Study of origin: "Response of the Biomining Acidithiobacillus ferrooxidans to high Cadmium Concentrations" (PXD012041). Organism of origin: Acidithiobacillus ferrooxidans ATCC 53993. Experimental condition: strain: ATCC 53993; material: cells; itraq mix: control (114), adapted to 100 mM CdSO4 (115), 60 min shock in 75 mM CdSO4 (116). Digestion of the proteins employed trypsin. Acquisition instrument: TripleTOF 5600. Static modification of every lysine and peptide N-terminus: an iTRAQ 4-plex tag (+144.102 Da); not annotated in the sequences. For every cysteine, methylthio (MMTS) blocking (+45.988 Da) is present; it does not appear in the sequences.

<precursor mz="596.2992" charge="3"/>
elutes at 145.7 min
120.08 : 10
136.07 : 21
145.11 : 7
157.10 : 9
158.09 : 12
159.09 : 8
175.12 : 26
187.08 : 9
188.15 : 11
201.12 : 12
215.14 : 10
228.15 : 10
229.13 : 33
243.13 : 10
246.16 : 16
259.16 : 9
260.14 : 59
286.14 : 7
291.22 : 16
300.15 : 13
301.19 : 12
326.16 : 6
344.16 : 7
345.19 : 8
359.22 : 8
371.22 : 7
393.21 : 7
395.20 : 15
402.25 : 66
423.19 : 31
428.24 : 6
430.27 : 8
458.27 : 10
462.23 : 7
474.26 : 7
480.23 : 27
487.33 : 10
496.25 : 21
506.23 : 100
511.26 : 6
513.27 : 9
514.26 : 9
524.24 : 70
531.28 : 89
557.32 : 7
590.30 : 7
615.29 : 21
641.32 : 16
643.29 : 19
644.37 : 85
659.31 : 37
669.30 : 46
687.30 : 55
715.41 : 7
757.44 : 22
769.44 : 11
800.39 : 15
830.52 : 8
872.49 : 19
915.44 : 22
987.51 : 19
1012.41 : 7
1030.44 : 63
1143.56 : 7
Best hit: DYTYIDDIIEGVAR [high]
Mods: only the fixed ones | Calculated mass: 1785.8907 Da | Mass error: -8.3 ppm | Share of listed intensity explained: 72% | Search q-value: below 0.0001 | Source protein: NAD-dependent epimerase (DN052_15920, A0A2W1KBS3) | Protein positions: 219-232
Assignments:
136.07: immonium Y
158.09: y1-NH3
175.12: y1
229.13: y2-NH3
246.16: y2
260.14: b1
300.15: int. IEG
395.20: a2
402.25: y4
423.19: b2
428.24: y8-NH3++
496.25: a3
506.23: b3-H2O
513.27: y5-H2O
514.26: y5-NH3
524.24: b3
531.28: y5
590.30: precursor-H2O+++
644.37: y6
659.31: a4
669.30: b4-H2O
687.30: b4
757.44: y7
800.39: b5
872.49: y8
987.51: y9
1012.41: b7-H2O
1030.44: b7